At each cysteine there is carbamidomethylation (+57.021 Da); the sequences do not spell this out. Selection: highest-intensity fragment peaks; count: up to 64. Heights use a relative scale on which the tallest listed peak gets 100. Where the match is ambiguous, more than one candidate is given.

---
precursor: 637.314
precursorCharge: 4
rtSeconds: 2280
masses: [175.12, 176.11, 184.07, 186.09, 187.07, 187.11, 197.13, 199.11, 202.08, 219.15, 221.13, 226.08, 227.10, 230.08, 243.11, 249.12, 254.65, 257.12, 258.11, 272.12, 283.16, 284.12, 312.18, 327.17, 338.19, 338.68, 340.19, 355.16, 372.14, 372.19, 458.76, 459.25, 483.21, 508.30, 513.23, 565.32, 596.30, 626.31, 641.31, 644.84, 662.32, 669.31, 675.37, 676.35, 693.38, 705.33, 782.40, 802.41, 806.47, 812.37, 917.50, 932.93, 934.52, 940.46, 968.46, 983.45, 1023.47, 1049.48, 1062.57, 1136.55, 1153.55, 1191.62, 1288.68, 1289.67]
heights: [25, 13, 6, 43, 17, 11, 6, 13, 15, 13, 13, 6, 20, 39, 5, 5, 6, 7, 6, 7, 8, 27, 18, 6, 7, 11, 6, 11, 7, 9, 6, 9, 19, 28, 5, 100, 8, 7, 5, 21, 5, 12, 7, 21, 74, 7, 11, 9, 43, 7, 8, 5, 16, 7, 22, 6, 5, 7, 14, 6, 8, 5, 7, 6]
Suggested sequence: (+43.01)-QAGEIGEMKDGVPEGAQLQGPVHR (90%)
Modifications: carbamylation on the N-terminus | Formula: C106H172N34O37S | Explained intensity: 68% | Backbone bonds with an ion: 11 of 23 | Source protein: Y-box-binding protein 3 (YBX3, P16989) | Protein's organism: Homo sapiens
Explained peaks: y1 at 175.12, y2 at 312.18, y4 at 508.30, y4^2 at 254.65, y5 at 565.32, y5^2 at 283.16, y6 at 693.38, y7 at 806.47, y8 at 934.52, y10 at 1062.57, y11 at 1191.62, y11^2 at 596.30, y12 at 1288.68, y12^2 at 644.84, b2 at 243.11, y6-NH3 at 676.35, y6-NH3^2 at 338.68, y8-NH3 at 917.50, y8-NH3^2 at 459.25, b2-NH3 at 226.08, b13-H2O^2 at 669.31, internal QG at 186.09, internal GE at 187.07, internal VP at 197.13, internal PE-CO at 199.11, internal PE at 227.10, internal GAQ at 257.12, internal AGE at 258.11, internal DGV at 272.12, internal PEG at 284.12, internal PEGA at 355.16, internal PEGAQ at 483.21

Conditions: Sample from Homo sapiens. The sample: strain: HEK293; material: NOX4 co-immunoprecipitate from cell lysate; treatment: bait: anti-NOX4 antibody; mixed: NOX4 overexpressing versus control HEK293 cells; fraction: gel slice 05. Frag. method: HCD.